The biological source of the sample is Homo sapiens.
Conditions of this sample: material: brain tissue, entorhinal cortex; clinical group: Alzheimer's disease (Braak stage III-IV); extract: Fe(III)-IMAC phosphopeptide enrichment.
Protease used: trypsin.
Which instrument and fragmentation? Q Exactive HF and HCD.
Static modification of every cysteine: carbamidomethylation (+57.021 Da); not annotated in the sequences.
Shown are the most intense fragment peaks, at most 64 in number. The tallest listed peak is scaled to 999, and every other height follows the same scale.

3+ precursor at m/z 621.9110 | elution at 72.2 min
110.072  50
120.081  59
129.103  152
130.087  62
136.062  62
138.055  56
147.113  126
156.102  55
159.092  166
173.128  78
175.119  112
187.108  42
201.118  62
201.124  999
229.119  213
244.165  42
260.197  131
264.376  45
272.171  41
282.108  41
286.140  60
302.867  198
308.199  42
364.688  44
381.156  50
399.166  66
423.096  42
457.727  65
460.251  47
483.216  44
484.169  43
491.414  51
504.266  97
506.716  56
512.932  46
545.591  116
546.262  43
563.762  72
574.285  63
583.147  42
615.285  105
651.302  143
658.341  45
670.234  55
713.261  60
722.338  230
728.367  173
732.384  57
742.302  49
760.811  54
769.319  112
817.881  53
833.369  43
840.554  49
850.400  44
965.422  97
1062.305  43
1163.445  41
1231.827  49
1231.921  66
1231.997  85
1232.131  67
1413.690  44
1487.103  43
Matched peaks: 129.103 -> y1-H2O, 130.087 -> y1-NH3, 147.113 -> y1, 201.124 -> a2, 229.119 -> b2, 260.197 -> y2, 286.140 -> b3, 483.216 -> y8 2+, 504.266 -> y4, 651.302 -> y5, 658.341 -> y6-CH4SO, 722.338 -> y6, 769.319 -> y14-H3PO4 2+, 833.369 -> y7-NH3, 850.400 -> y7, 965.422 -> y8
Assignment: DIGSES[+79.9663]TEDQAM[+15.9949]EDIK (confidence 0.45); else DIGS[+79.9663]ESTEDQAM[+15.9949]EDIK (confidence 0.35); else DIGSEST[+79.9663]EDQAM[+15.9949]EDIK (confidence 0.15)
Protein's organism: Bos taurus; Neutral mass: 1862.711 Da